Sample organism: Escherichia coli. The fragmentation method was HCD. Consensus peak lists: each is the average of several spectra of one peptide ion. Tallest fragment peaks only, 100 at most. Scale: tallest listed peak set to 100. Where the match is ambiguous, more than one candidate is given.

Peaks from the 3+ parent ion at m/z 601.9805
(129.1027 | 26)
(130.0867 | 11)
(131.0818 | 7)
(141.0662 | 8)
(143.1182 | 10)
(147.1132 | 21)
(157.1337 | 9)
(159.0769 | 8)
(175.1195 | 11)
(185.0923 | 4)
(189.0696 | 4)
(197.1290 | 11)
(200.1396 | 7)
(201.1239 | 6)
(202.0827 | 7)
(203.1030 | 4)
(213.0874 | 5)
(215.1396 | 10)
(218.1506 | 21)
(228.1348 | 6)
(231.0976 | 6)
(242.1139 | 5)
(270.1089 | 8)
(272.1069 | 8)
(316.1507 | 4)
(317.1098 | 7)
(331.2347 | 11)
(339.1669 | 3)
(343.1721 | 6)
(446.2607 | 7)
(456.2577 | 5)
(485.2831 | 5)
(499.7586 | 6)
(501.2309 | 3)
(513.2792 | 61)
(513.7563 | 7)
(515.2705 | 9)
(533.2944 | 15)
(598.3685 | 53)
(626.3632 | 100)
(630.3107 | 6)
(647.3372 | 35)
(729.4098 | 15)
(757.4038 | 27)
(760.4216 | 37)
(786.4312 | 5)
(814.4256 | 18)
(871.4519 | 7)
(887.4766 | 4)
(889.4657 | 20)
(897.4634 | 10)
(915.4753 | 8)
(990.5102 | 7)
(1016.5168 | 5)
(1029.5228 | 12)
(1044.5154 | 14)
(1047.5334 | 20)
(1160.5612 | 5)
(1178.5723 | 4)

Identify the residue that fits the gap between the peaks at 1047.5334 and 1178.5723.
Between the peaks lies a gap of 131.0389, matching methionine (M), for which the residue mass is 131.0405.

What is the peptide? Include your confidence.
RGELGIMGTELNSDLAK
Assignment confidence: 0.99

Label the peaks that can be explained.
129.1027 (y1-18) | 130.0867 (y1-17) | 131.0818 (internal GT-28) | 141.0662 (internal GT-18) | 147.1132 (y1) | 159.0769 (internal GT) | 189.0696 (internal MG) | 200.1396 (y2-18) | 201.1239 (y2-17) | 202.0827 (internal NS) | 203.1030 (internal TE-28) | 213.0874 (internal TE-18) | 218.1506 (y2) | 228.1348 (internal LN) | 231.0976 (internal TE) | 316.1507 (internal SDL) | 317.1098 (internal NSD) | 331.2347 (y3) | 343.1721 (b3) | 446.2607 (y4) | 456.2577 (b4) | 485.2831 (a5) | 513.2792 (b5) | 513.7563 (b10-18(2+)) | 533.2944 (y5) | 598.3685 (a6) | 626.3632 (b6) | 630.3107 (y6-17) | 647.3372 (y6) | 729.4098 (a7) | 757.4038 (b7) | 760.4216 (y7) | 786.4312 (a8) | 814.4256 (b8) | 871.4519 (y8-18) | 887.4766 (a9) | 889.4657 (y8) | 897.4634 (b9-18) | 915.4753 (b9) | 990.5102 (y9) | 1016.5168 (a10) | 1029.5228 (y10-18) | 1044.5154 (b10) | 1047.5334 (y10) | 1160.5612 (y11-18) | 1178.5723 (y11)

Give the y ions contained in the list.
y1, y2, y3, y4, y5, y6, y7, y8, y9, y10 and y11.

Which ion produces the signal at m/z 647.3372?
The m/z 647.3372 peak is y6, meaning the last 6 residues (NSDLAK), charge 1+.

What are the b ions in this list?
b3, b4, b5, b6, b7, b8, b9 and b10.